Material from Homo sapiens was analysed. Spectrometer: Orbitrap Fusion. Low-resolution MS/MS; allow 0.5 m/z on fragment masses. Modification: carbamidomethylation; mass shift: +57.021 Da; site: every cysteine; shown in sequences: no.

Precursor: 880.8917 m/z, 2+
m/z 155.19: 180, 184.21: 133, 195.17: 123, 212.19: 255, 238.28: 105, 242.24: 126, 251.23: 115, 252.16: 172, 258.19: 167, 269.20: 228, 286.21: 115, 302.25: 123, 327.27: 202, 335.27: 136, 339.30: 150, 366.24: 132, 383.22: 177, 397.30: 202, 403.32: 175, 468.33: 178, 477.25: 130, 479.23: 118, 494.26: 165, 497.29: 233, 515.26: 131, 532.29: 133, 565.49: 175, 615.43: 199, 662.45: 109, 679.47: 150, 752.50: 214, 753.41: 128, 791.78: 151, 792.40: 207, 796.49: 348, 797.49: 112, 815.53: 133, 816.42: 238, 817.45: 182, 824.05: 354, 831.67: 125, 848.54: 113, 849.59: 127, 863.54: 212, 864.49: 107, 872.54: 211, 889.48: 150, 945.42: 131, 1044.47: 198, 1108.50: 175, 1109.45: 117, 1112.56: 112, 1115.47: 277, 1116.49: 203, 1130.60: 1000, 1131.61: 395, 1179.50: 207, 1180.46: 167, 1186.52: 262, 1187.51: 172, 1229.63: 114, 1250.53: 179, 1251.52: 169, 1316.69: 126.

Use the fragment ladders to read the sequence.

The 2+ precursor at m/z 880.8917 corresponds to a neutral mass of 1759.769 Da.

Start at 19.018 (water plus a proton) and follow the y series from the C-terminus:
y(n) 155.19: +136.17 = unidentified residues
y(n) 302.25: +147.06 = a mass that would fit F, or M(+15.99)
y(n) 403.32: +101.07 = T
y(n) 532.29: +128.97 = E
y(n) 679.47: +147.18 = F
y(n) 1108.50: +429.03 = unidentified residues
y(n) 1179.50: +71.00 = A
y(n) 1250.53: +71.03 = A
Going from the last y ion to the whole peptide (MH+): 510.25 = unidentified residues

The b series is read from the N-terminus and starts from a proton (1.007):
b2 212.19: +211.18 = possibly N + P (order not shown)
b3 269.20: +57.01 = G
b4 383.22: +114.02 = N
b(n) 1229.63: +846.41 = unidentified residues

Across the two ladders, b 383.22 to the complement of y 1250.53: 128.03 = K/Q

So far the sequence reads <211.18>GN(K/Q)AA<429.03>FET<147.06><136.17>, with masses in place of the unread parts.

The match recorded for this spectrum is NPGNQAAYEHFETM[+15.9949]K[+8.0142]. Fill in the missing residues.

211.18 Da is NP, whose residues add up to 211.096.
429.03 Da is YEH, whose residues add up to 429.165.
147.06 Da is M[+15.9949], whose residues add up to 147.035.
136.17 Da is K[+8.0142], whose residues add up to 136.109.
Calculated mass 1759.772 Da; observed 1759.769 Da.

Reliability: secure, 99%
Peak annotations: 155.19 (y1 +K[+8.0142]), 302.25 (y2 +M[+15.9949]), 403.32 (y3 +T), 532.29 (y4 +E), 679.47 (y5 +F), 1108.50 (y8 +YEH), 1179.50 (y9 +A), 1250.53 (y10 +A), 824.05 (y14^2), 212.19 (b2 +NP), 269.20 (b3 +G), 383.22 (b4 +N), 1229.63 (b11), 515.26 (y4-NH3), 195.17 (b2-NH3), 251.23 (b3-H2O), 252.16 (b3-NH3), 366.24 (b4-NH3), 494.26 (b5-NH3), 184.21 (a2), 816.42 (y6 or b8), 945.42 (b9 or y7), 1109.45 (y8+i), 1180.46 (y9+i), 1251.52 (y10+i)